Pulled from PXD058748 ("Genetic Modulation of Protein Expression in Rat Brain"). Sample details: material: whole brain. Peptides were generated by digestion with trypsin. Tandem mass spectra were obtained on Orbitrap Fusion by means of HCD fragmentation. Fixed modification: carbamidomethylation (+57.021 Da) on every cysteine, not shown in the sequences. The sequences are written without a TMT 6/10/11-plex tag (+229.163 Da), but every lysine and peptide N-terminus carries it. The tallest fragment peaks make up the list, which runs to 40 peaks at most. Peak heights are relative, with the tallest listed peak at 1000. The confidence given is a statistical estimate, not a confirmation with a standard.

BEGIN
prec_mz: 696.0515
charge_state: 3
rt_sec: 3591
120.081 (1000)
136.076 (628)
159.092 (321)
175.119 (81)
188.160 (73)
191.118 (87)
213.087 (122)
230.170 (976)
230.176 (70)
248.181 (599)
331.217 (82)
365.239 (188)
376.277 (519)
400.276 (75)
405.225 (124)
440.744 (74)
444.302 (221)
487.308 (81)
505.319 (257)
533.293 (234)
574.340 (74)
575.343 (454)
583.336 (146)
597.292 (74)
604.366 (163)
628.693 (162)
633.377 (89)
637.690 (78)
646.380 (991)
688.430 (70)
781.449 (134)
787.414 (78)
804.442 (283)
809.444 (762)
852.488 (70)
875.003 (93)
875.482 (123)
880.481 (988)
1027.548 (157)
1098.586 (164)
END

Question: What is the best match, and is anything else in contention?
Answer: TLMAYAFALAGNQEK
Confidence: very strong
Competing matches: none

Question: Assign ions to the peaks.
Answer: immonium F = 120.08 | immonium Y = 136.08 | whole tag = 230.17 | b1 = 331.22 | y1 = 376.28 | b2 = 444.30 | y2-H2O = 487.31 | y2 = 505.32 | b3 = 575.34 | y3 = 633.38 | b4 = 646.38 | a5 = 781.45 | y5-NH3 = 787.41 | y5 = 804.44 | b5 = 809.44 | a6 = 852.49 | y6 = 875.48 | b6 = 880.48 | b7 = 1027.55 | b8 = 1098.59

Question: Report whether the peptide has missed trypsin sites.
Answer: It has none.

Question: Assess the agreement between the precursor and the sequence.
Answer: Theory gives m/z 696.0518; the error is then -0.4 ppm.

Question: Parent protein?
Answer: Murinoglobulin-1 (Mug1, Q03626), residues 1161 to 1175.

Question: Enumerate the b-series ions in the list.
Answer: b1, b2, b3, b4, b5, b6, b7 and b8.